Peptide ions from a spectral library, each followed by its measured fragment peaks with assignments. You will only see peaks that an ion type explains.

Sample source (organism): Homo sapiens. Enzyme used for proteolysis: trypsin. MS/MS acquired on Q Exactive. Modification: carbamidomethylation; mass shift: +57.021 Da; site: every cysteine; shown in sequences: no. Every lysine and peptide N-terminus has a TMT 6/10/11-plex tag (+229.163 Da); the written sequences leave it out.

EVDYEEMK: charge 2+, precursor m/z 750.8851
136.0753 / 13 imm Y
230.1696 / 100 tag ion
293.1119 / 4 int. YE
331.2169 / 31 a1
359.2117 / 55 b1
376.2750 / 37 y1
422.1546 / 3 int. YEE
430.2853 / 10 a2
458.2796 / 12 b2
507.3150 / 16 y2
573.3067 / 69 b3
636.3575 / 13 y3
708.3759 / 5 a4
736.3696 / 12 b4
765.3988 / 9 y4
837.4179 / 5 a5
865.4105 / 19 b5
928.4615 / 16 y5
966.4526 / 6 a6
994.4542 / 16 b6
1043.4910 / 7 y6
1125.4929 / 5 b7
1142.5566 / 7 y7
Posterior probability: 99%

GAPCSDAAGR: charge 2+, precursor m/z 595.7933
112.0864 / 11 imm R-NH3
158.0923 / 28 y1-NH3
175.1186 / 41 y1
215.1137 / 25 y2-NH3
230.0953 / 8 int. PC-CO
230.1696 / 42 tag ion
232.1400 / 7 y2
258.0902 / 16 int. PC
259.1960 / 11 a1
286.1504 / 10 y3-NH3
287.1911 / 37 b1
330.2335 / 42 a2
358.2279 / 59 b2
363.0962 / 7 int. CSD
374.2139 / 100 y4
460.1493 / 20 int. PCSD
531.1866 / 12 int. PCSDA
587.3179 / 7 a4
615.3121 / 12 b4
736.3001 / 7 y7
817.3682 / 65 b6
833.3550 / 29 y8
888.4021 / 12 b7
904.3940 / 7 y9
Posterior probability: 99%

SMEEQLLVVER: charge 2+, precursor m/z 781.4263
112.0863 / 9 imm R-NH3
158.0921 / 20 y1-NH3
175.1184 / 96 y1
230.1693 / 78 tag ion
261.0894 / 10 int. ME
287.1339 / 11 y2-NH3
289.2060 / 14 a1
304.1607 / 11 y2
317.2013 / 24 b1
420.2467 / 12 a2
448.2414 / 16 b2
549.2836 / 14 a3
577.2837 / 39 b3
706.3256 / 42 b4
806.3886 / 14 a5
834.3823 / 100 b5
856.5222 / 14 y7
919.4732 / 14 a6
947.4667 / 65 b6
985.5639 / 17 y8
1060.5511 / 36 b7
1159.6146 / 11 b8
1245.6459 / 9 y10
Posterior probability: 99%

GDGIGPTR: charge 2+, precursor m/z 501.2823
112.0866 / 7 imm R-NH3
158.0918 / 7 y1-NH3
175.1185 / 33 y1
230.1696 / 100 tag ion
259.1963 / 7 a1
287.1908 / 29 b1
356.1908 / 9 y3-NH3
402.2183 / 23 b2
413.2128 / 14 y4-NH3
459.2386 / 32 b3
544.3281 / 21 a4
572.3228 / 16 b4
600.3448 / 37 y6
629.3437 / 33 b5
Posterior probability: 99%

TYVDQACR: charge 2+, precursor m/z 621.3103
112.0867 / 4 imm R-NH3
133.0427 / 7 imm C(cam)
136.0754 / 9 imm Y
158.0920 / 6 y1-NH3
175.1186 / 15 y1
230.1697 / 100 tag ion
303.2222 / 5 a1
318.1225 / 10 y2-NH3
331.2170 / 12 b1
466.2855 / 4 a2
494.2797 / 13 b2
516.2345 / 4 y4-H2O
517.2167 / 5 y4-NH3
534.2444 / 23 y4
565.3534 / 4 a3
593.3484 / 10 b3
708.3746 / 26 b4
836.4332 / 7 b5
Posterior probability: 99%